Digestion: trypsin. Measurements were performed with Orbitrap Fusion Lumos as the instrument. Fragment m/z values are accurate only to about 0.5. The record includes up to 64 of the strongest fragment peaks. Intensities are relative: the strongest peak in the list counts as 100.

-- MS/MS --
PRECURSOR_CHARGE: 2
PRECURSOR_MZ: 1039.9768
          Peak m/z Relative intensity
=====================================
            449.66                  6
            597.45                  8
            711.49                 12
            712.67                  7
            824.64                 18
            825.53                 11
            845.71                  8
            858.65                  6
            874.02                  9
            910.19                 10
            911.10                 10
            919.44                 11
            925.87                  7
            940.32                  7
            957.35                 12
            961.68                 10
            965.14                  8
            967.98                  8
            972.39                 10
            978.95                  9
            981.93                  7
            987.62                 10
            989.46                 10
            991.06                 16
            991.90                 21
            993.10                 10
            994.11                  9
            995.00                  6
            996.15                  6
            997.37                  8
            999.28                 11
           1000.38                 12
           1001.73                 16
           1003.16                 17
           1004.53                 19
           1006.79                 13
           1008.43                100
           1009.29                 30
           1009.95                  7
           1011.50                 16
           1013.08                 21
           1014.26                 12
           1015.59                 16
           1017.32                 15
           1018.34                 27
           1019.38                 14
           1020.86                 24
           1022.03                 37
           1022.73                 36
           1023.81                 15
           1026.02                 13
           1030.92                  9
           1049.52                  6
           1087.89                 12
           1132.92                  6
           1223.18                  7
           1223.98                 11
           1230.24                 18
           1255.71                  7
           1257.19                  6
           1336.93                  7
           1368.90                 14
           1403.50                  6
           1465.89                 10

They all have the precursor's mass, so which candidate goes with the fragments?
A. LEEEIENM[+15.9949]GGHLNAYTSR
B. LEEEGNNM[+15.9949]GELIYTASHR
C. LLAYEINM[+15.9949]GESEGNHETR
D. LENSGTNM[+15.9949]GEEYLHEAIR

It is A, LEEEIENM[+15.9949]GGHLNAYTSR.

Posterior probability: 99%
Explained peaks: 1004.53 is b8; 824.64 is y7; 1368.90 is b12; 711.49 is y6; 825.53 is y7 isotope; 961.68 is y8; 1465.89 is y13; 987.62 is b8-17; 1030.92 is precursor-18(2+); 597.45 is y5; 845.71 is y15-18(2+); 1336.93 is y12; 1255.71 is b11